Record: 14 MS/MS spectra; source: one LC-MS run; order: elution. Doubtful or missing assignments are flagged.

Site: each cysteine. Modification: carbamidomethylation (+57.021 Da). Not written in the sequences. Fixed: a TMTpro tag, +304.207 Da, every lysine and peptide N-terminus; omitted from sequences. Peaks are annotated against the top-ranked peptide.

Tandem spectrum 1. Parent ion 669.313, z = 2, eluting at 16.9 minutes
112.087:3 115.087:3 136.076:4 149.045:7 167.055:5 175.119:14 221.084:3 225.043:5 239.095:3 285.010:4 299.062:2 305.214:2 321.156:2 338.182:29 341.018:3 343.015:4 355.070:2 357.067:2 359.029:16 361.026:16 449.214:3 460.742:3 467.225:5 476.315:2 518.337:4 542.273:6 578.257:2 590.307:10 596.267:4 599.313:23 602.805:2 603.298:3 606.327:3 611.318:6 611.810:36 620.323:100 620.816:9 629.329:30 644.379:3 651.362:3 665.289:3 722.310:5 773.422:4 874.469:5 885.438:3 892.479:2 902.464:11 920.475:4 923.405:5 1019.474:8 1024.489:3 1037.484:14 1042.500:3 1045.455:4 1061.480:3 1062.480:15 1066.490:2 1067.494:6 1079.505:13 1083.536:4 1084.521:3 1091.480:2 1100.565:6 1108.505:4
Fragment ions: 620.323 (p-H3PO4²⁺); 338.182 (y2); 175.119 (y1); 902.464 (b6-H3PO4); 467.225 (y3); 722.310 (y6-H3PO4); 773.422 (b5-H3PO4); 596.267 (y4); 518.337 (b2); 136.076 (Imm-Y); 112.087 (Imm-R-NH3); 665.289 (y5-H3PO4); 449.214 (y3-H2O); 644.379 (b4-H3PO4); 321.156 (y2-NH3); 578.257 (y4-H2O); 305.214 (intact tag)
Potential peptides: {"GRGS[Phospho]EEYR": 0.99}
Calculated mass: 1336.6097 Da | Share of listed intensity explained: 38% | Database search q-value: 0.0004

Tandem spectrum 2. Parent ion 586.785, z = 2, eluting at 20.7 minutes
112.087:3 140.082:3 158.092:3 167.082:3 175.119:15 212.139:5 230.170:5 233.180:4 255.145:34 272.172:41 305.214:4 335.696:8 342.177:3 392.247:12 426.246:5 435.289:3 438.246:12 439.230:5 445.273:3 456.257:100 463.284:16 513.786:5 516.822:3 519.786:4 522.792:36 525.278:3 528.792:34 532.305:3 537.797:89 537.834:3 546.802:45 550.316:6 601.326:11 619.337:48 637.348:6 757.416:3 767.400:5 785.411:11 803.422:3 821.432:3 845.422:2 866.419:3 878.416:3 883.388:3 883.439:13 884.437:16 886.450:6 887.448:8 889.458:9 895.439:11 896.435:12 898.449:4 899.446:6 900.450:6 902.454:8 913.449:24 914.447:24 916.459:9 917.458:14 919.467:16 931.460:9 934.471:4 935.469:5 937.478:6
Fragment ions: 456.257 (y4); 537.797 (p-H3PO4²⁺); 619.337 (b4-H3PO4); 272.172 (y2); 255.145 (y2-NH3); 463.284 (b2); 175.119 (y1); 392.247 (b1); 438.246 (y4-H2O); 550.316 (b3); 439.230 (y4-NH3); 305.214 (intact tag); 158.092 (y1-NH3); 435.289 (a2); 803.422 (b6-H3PO4); 112.087 (Imm-R-NH3); 883.388 (b6-H2O); 532.305 (b3-H2O); 525.278 (y5-H3PO4); 445.273 (b2-H2O); 342.177 (y3-NH3)
Potential peptides: {"SASS[Phospho]PSPR": 0.98}
Calculated mass: 1171.5559 Da | Share of listed intensity explained: 49%

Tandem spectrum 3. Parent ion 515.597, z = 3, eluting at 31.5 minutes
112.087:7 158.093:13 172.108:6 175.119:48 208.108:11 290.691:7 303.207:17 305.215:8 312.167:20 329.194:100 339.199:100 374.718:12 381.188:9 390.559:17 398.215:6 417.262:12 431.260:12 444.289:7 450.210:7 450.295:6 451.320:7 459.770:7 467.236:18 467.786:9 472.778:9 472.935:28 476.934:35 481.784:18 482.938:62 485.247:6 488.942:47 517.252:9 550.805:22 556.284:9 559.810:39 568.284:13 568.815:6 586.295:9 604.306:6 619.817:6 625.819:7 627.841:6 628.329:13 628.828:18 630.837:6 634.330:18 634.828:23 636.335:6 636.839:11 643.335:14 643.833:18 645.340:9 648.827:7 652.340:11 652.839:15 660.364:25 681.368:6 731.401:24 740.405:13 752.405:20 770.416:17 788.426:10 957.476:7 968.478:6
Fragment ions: 339.199 (b3²⁺); 329.194 (y3); 482.938 (p-H3PO4³⁺); 175.119 (y1); 559.810 (b8-H3PO4²⁺); 660.364 (b3-NH3); 731.401 (b4-NH3); 312.167 (y3-NH3); 481.784 (b6²⁺); 770.416 (y8-H3PO4); 158.093 (y1-NH3); 431.260 (b5²⁺); 374.718 (b4²⁺); 472.778 (b6-H2O²⁺); 586.295 (y6-H3PO4); 305.215 (intact tag); 112.087 (Imm-R-NH3); 398.215 (y4-H3PO4); 485.247 (y5-H3PO4)
Potential peptides: {"RTDALTSS[Phospho]PGR": 0.98}
Calculated mass: 1543.7680 Da | Share of listed intensity explained: 49% | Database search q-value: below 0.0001

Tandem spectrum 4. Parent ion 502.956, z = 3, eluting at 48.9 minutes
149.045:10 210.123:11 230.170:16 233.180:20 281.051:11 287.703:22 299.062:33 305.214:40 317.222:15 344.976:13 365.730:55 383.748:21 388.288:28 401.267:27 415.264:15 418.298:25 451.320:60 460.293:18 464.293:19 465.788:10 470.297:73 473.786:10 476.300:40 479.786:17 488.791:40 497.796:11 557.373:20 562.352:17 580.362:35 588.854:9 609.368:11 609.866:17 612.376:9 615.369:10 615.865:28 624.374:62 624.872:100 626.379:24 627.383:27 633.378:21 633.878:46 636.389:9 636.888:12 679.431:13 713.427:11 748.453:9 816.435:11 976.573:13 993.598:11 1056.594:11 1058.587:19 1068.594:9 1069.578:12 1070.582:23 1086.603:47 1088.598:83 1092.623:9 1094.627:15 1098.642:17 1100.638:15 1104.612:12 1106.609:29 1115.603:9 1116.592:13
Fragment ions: 470.297 (p-H3PO4³⁺); 451.320 (y1); 365.730 (b4-H3PO4²⁺); 305.214 (intact tag); 580.362 (y2); 418.298 (b1); 287.703 (b2²⁺); 557.373 (b2-NH3); 479.786 (b6-H3PO4²⁺); 562.352 (y2-H2O); 415.264 (b5-H3PO4²⁺); 679.431 (y3); 748.453 (y4-H3PO4)
Potential peptides: {"IRSS[Phospho]VEK": 0.80, "IRS[Phospho]SVEK": 0.20}
The fragments leave the site open.

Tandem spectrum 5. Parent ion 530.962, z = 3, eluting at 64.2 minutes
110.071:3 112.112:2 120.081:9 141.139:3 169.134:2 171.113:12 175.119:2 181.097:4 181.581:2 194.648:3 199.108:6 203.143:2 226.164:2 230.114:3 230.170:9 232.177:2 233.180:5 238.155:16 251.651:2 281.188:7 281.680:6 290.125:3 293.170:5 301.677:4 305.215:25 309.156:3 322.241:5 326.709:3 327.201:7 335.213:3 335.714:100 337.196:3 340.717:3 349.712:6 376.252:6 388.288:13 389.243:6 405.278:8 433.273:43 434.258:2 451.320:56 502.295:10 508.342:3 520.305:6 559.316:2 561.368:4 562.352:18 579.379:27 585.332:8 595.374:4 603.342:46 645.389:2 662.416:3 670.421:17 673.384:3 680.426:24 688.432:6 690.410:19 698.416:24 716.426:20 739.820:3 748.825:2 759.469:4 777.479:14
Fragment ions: 451.320 (y1); 603.342 (b3-H3PO4); 433.273 (b1); 579.379 (y2); 305.215 (intact tag); 680.426 (y3); 716.426 (b4-H3PO4); 562.352 (y2-NH3); 777.479 (y4); 171.113 (int PT-CO); 502.295 (b2-H2O); 405.278 (a1); 520.305 (b2); 199.108 (int PT); 281.680 (y2-NH3²⁺); 389.243 (y4²⁺); 181.097 (int PT-H2O); 561.368 (y2-H2O); 759.469 (y4-H2O); 230.114 (int TQ); 340.717 (y3²⁺); 662.416 (y3-H2O); 226.164 (y1²⁺)
Potential peptides: {"QST[Phospho]LPTQK": 0.95, "QS[Phospho]TLPTQK": 0.05}
The fragments leave the site open.
Calculated mass: 1589.8675 Da | Share of listed intensity explained: 52% | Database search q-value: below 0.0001

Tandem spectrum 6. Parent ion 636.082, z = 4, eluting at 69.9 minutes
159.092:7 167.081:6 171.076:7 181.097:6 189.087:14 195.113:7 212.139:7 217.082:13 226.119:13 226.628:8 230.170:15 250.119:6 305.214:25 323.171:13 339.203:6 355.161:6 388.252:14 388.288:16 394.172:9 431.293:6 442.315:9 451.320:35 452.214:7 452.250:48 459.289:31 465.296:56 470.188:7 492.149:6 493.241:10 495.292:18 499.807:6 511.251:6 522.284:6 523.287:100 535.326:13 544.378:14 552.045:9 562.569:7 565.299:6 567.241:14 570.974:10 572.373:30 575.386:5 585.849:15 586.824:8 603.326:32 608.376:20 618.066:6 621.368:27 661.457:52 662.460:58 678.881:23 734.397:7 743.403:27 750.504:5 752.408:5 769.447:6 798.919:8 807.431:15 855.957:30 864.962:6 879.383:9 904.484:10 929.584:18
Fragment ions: 523.287 (b2); 465.296 (y5²⁺); 452.250 (b1); 451.320 (y1); 459.289 (b2-CH4SO); 855.957 (y13-H3PO4²⁺); 572.373 (b3-CH4SO); 621.368 (y9-H3PO4²⁺); 743.403 (y11-H3PO4²⁺); 305.214 (intact tag); 678.881 (y10-H3PO4²⁺); 608.376 (a3); 929.584 (y5); 495.292 (a2); 585.849 (y8-H3PO4²⁺); 807.431 (y12-H3PO4²⁺); 567.241 (int PPQED); 535.326 (y7-H3PO4²⁺); 226.119 (int PQ); 323.171 (int PPQ); 904.484 (y14-H3PO4²⁺); 452.214 (int PPQE); 470.188 (int PQED); 195.113 (int PP); 499.807 (y6-H3PO4²⁺); 355.161 (int PQE)
Potential peptides: {"M[Oxidation]ALPPQEDATAS[Phospho]PPRQK": 0.99}
Calculated mass: 2540.2955 Da | Share of listed intensity explained: 59%

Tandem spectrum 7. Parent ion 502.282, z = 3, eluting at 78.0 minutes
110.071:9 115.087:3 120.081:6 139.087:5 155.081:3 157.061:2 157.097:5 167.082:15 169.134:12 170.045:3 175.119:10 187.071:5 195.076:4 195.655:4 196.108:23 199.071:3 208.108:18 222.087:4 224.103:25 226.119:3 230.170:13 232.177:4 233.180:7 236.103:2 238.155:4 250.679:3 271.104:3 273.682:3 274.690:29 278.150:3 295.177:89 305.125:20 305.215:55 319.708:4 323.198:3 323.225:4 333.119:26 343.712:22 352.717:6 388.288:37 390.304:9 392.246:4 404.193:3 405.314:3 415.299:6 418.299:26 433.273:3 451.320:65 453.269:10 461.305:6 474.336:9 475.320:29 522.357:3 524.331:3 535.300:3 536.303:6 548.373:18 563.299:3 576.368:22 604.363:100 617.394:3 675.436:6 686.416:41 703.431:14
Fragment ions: 604.363 (b3); 451.320 (y1); 305.215 (intact tag); 274.690 (y2²⁺); 475.320 (b2); 418.299 (b1); 576.368 (a3); 548.373 (y2); 703.431 (b4); 390.304 (a1); 352.717 (y4-H3PO4²⁺); 675.436 (a4); 617.394 (y3-H3PO4)
Potential peptides: {"IGEVSS[Phospho]PK": 0.75, "IGEVS[Phospho]SPK": 0.20}
The fragments leave the site open.

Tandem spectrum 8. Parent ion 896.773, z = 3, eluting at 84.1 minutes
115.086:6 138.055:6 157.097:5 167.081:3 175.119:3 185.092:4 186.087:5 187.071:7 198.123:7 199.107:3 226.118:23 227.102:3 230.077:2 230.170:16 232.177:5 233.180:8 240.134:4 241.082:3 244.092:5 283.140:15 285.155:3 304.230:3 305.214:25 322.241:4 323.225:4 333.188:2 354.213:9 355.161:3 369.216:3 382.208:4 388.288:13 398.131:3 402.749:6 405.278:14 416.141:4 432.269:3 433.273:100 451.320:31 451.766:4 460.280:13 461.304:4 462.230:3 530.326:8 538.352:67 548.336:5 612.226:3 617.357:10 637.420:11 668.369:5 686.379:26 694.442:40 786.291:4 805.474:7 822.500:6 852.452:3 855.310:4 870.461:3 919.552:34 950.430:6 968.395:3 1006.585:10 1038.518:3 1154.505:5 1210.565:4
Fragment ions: 433.273 (b1); 538.352 (y2); 694.442 (y4); 919.552 (y6); 451.320 (y1); 686.379 (b4-H3PO4); 305.214 (intact tag); 226.118 (int PQ); 283.140 (int PQG); 405.278 (a1); 460.280 (y6²⁺); 637.420 (y3); 1006.585 (y7); 617.357 (b3); 530.326 (b2); 187.071 (int GE); 805.474 (y5-NH3); 198.123 (int PQ-CO); 950.430 (b6-H2O); 822.500 (y5); 402.749 (y5-H2O²⁺); 157.097 (int GV); 186.087 (int QG); 244.092 (int GEG); 1154.505 (b8); 451.766 (y6-NH3²⁺); 185.092 (int PS); 382.208 (int PQGV); 167.081 (int PS-H2O); 870.461 (b6-H3PO4); 285.155 (int QGV); 230.077 (int GDG)
Potential peptides: {"QPSS[Phospho]PSGEGDGGELSPQGVSK": 0.98}
Calculated mass: 2687.2937 Da | Share of listed intensity explained: 78% | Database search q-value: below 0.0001

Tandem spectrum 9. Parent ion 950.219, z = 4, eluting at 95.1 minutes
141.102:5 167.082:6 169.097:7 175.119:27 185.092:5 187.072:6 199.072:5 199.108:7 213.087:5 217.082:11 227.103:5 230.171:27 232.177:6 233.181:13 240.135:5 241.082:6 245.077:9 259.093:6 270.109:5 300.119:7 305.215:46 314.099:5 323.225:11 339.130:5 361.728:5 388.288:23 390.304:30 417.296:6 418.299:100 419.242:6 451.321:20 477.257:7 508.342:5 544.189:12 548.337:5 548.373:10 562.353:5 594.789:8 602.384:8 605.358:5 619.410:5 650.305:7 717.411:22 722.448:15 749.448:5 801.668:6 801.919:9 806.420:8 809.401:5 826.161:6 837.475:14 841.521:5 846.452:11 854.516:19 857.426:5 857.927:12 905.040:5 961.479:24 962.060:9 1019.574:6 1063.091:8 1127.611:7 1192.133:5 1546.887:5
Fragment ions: 418.299 (b1); 305.215 (intact tag); 390.304 (a1); 175.119 (y1); 961.479 (b6); 717.411 (b4); 854.516 (y9²⁺); 722.448 (y3); 837.475 (y4); 544.189 (int PSDED); 217.082 (int ES); 846.452 (b5); 245.077 (int DE); 962.060 (y11²⁺); 1063.091 (y13²⁺); 602.384 (b3); 300.119 (int PSD); 1127.611 (y14²⁺); 199.108 (int TP); 259.093 (int EE); 241.082 (int EE-H2O); 1019.574 (y12²⁺); 167.082 (int PS-H2O); 419.242 (y4²⁺); 361.728 (y3²⁺); 199.072 (int ES-H2O); 548.337 (int KD); 905.040 (y10²⁺); 749.448 (y7²⁺); 185.092 (int PS); 1192.133 (y15²⁺)
Potential peptides: {"LPSDEDES[Phospho]GTEESDNTPLLKDDKDR": 0.60, "LPSDEDESGT[Phospho]EESDNTPLLKDDKDR": 0.35}
The fragments leave the site open.

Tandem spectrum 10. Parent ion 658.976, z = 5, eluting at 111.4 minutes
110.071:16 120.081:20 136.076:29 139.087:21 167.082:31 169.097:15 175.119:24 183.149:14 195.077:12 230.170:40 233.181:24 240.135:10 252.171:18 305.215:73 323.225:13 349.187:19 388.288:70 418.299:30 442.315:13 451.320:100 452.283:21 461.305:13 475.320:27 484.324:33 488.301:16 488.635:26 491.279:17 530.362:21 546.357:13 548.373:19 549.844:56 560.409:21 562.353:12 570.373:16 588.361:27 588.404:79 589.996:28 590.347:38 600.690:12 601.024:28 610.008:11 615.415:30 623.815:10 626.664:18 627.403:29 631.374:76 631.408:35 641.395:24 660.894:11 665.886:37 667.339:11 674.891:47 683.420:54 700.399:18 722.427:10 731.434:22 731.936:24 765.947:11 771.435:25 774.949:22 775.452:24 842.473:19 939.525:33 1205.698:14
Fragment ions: 451.320 (y1); 631.374 (b5²⁺); 305.215 (intact tag); 549.844 (b4²⁺); 683.420 (y6²⁺); 665.886 (b6-H3PO4²⁺); 136.076 (Imm-Y); 488.635 (y7³⁺ iso1); 452.283 (b1); 120.081 (Imm-F); 488.301 (y7³⁺); 570.373 (y4²⁺); 442.315 (y2²⁺); 765.947 (b8-H3PO4²⁺); 722.427 (b7-H3PO4²⁺)
Potential peptides: {"FVDKYS[Phospho]ISLSPPEQQKK": 0.50, "FVDKYSISLS[Phospho]PPEQQKK": 0.25, "FVDKYSIS[Phospho]LSPPEQQKK": 0.20}
The fragments leave the site open.

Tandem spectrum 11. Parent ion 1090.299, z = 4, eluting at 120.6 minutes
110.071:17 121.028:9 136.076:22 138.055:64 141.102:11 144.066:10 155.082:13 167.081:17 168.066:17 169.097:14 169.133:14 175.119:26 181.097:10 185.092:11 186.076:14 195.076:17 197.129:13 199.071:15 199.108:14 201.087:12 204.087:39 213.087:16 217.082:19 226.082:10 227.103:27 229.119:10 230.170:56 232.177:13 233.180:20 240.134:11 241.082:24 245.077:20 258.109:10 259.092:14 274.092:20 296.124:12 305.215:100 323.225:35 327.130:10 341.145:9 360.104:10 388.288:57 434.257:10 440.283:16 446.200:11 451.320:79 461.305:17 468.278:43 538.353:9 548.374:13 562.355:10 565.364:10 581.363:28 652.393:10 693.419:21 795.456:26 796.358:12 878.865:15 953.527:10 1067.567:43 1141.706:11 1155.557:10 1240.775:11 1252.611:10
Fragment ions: 305.215 (intact tag); 451.320 (y1); 468.278 (b1); 581.363 (b2); 795.456 (b4); 136.076 (Imm-Y); 693.419 (b7²⁺); 440.283 (a1); 1240.775 (y5); 1141.706 (y4); 360.104 (int EDD); 562.355 (y4-H2O²⁺); 953.527 (b6)
Potential peptides: {"YLVDGTKPNAGS[Phospho]EEIS[Phospho]SEDDELVEEKK": 0.35, "YLVDGTKPNAGS[Phospho]EEISS[Phospho]EDDELVEEKK": 0.30, "YLVDGTKPNAGSEEIS[Phospho]S[Phospho]EDDELVEEKK": 0.25}
The fragments leave the site open.

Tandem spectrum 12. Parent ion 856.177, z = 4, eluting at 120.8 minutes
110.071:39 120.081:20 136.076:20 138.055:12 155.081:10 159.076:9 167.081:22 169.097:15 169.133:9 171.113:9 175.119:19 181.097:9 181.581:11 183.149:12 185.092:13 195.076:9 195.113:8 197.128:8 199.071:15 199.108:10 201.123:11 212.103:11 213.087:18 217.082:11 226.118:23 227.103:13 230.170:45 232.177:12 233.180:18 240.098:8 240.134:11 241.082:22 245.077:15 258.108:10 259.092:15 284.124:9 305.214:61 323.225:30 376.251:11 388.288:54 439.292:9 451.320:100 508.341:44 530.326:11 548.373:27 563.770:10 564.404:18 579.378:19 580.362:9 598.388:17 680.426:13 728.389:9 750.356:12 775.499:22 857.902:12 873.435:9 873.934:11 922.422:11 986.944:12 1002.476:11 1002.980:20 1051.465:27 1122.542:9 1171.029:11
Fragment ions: 451.320 (y1); 305.214 (intact tag); 508.341 (y2); 1051.465 (b17²⁺); 548.373 (a3); 1002.980 (b17-H3PO4²⁺ iso1); 579.378 (y3); 680.426 (y4); 750.356 (b11²⁺); 857.902 (b14²⁺); 986.944 (b16²⁺); 1002.476 (b17-H3PO4²⁺); 1171.029 (b20-H2O²⁺); 873.934 (b15-H3PO4²⁺ iso1); 376.251 (b1); 922.422 (b15²⁺); 258.108 (int GAE); 873.435 (b15-H3PO4²⁺); 240.098 (int GAE-H2O)
Potential peptides: {"AISVRGDS[Phospho]EEASGAEEEVGTVAAAATAGK": 0.40, "AIS[Phospho]VRGDSEEASGAEEEVGTVAAAATAGK": 0.40, "AISVRGDSEEAS[Phospho]GAEEEVGTVAAAATAGK": 0.10}
The fragments leave the site open.

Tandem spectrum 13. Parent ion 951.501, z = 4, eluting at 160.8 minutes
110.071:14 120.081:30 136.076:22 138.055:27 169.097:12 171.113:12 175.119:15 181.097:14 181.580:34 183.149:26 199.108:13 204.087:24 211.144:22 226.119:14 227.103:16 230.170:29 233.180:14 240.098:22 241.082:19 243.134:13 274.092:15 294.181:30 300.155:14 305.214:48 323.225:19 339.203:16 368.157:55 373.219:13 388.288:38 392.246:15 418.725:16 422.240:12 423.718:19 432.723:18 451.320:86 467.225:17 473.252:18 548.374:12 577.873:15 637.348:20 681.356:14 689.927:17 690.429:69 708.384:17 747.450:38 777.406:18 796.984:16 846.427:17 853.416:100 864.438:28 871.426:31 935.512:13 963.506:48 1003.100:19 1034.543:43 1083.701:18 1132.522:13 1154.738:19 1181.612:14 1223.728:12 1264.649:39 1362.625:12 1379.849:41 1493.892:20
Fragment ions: 451.320 (y1); 690.429 (y7²⁺); 305.214 (intact tag); 963.506 (b8-H3PO4); 1034.543 (b9-H3PO4); 1379.849 (y7); 747.450 (y8²⁺); 120.081 (Imm-F); 864.438 (b7-H3PO4); 637.348 (b4); 1493.892 (y8); 1154.738 (y5); 1003.100 (y13²⁺); 777.406 (b6-H3PO4); 1083.701 (y4); 708.384 (b5); 339.203 (int PLQ); 796.984 (y9²⁺); 577.873 (y5²⁺); 392.246 (b1); 300.155 (int GLE); 1181.612 (b10-H3PO4); 1132.522 (b9); 1362.625 (b11-H3PO4)
Potential peptides: {"SSGTAS[Phospho]SVAFT[Phospho]PLQGLEIVNPQAAEKK": 0.75, "SSGTASS[Phospho]VAFT[Phospho]PLQGLEIVNPQAAEKK": 0.20}
The fragments leave the site open.

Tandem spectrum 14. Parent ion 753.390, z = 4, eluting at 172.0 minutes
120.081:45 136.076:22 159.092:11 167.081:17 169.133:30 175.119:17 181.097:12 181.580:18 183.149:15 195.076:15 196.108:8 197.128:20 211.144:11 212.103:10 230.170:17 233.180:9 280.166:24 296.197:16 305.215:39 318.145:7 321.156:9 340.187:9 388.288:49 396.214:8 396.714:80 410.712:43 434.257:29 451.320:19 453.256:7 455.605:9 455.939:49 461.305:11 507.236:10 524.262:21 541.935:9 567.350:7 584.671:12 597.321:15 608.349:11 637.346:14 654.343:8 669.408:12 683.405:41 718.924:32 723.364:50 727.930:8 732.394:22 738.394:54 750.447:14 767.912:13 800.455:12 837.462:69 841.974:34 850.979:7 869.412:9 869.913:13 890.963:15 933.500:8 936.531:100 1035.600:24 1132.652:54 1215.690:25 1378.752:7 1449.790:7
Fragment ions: 936.531 (y7); 837.462 (y6); 738.394 (y5); 1132.652 (y9); 723.364 (b4-H3PO4); 683.405 (b7-H3PO4²⁺); 305.215 (intact tag); 718.924 (b8-H3PO4²⁺); 169.133 (int PV-CO); 434.257 (b1); 1215.690 (y10-H3PO4); 1035.600 (y8); 136.076 (Imm-Y); 732.394 (b7²⁺); 524.262 (y3); 197.128 (int PV); 175.119 (y1); 296.197 (int PVV); 183.149 (int PL-CO); 597.321 (b2); 890.963 (b10-H3PO4²⁺); 637.346 (y4); 767.912 (b8²⁺); 800.455 (b9-H3PO4²⁺); 211.144 (int PL); 159.092 (Imm-W); 608.349 (y10-H3PO4²⁺); 507.236 (y3-NH3); 321.156 (y2-NH3); 933.500 (b6-H3PO4); 654.343 (b3); 1378.752 (y11-H3PO4); 1449.790 (y12-H3PO4)
Potential peptides: {"EYGS[Phospho]PLKAYT[Phospho]PVVVTLWYR": 0.99}
Calculated mass: 3009.5303 Da | Share of listed intensity explained: 58%

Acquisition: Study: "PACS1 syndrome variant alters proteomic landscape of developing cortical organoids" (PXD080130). The sample is from Homo sapiens. Recorded for this sample: material: cortical organoids. The proteins were cleaved with trypsin. Run on Orbitrap Fusion Lumos, fragmented with HCD.